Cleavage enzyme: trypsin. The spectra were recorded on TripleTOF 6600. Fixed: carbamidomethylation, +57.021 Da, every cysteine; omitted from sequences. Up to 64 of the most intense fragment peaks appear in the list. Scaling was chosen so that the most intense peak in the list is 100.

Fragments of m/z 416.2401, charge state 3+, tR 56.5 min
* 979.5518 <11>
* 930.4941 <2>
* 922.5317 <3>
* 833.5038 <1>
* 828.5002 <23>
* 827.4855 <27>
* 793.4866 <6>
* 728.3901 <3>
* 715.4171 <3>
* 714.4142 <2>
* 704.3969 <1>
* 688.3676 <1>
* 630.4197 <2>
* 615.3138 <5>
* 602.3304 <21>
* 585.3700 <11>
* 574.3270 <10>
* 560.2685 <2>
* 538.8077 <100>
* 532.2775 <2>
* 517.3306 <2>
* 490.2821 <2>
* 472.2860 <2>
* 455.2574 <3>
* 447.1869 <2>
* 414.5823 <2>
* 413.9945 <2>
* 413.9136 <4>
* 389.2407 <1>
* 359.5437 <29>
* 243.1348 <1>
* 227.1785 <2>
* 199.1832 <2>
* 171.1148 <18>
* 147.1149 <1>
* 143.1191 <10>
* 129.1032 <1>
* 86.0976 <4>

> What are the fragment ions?
86.10: imm. L/I | 129.10: y1-H2O | 143.12: a2 | 147.11: y1 | 171.11: b2 | 243.13: int IE | 359.54: y9^3+ | 389.24: y3 | 490.28: y8^2+ | 517.33: y4 | 538.81: y9^2+ | 574.33: y10^2+ | 630.42: y5 | 688.37: int PGEYLK | 793.49: y6 | 922.53: y7 | 979.55: y8

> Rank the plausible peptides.
VAPGEYLKIEK - 99%